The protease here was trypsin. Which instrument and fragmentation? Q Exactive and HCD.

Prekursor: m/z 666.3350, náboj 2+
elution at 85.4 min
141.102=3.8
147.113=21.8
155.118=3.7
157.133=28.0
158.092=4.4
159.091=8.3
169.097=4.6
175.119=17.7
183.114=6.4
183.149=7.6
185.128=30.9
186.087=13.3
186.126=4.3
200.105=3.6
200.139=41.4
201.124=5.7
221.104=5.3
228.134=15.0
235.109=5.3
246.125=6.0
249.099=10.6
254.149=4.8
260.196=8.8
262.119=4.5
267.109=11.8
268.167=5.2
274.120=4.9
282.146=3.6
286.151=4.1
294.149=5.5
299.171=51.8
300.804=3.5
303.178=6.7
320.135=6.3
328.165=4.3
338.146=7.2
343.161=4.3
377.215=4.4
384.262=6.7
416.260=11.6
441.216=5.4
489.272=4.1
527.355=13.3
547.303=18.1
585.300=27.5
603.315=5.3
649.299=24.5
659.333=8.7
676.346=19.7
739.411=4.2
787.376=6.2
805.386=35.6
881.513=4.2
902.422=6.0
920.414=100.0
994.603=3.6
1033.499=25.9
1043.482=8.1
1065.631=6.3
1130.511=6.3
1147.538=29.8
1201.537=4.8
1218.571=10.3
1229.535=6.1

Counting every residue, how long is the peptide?
The peptide has 11 residues.

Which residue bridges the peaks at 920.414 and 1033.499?
The step is 113.085; leucine or isoleucine (L/I) has residue mass 113.084 and matches it.

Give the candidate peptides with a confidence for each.
LANIDEEMLQR
ID confidence: 0.99

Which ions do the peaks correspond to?
y7 920.414
b3 299.171
int. NI-28 200.139
y6 805.386
b2 185.128
y9 1147.538
a2 157.133
y8 1033.499
y5 676.346
y4 547.303
y1 175.119
int. NI 228.134
int. AN 186.087
y3 416.260
y10 1218.571
y2 303.178
y9-17 1130.511
y6-18 787.376
y1-17 158.092
int. NID 343.161
y2-17 286.151
b3-17 282.146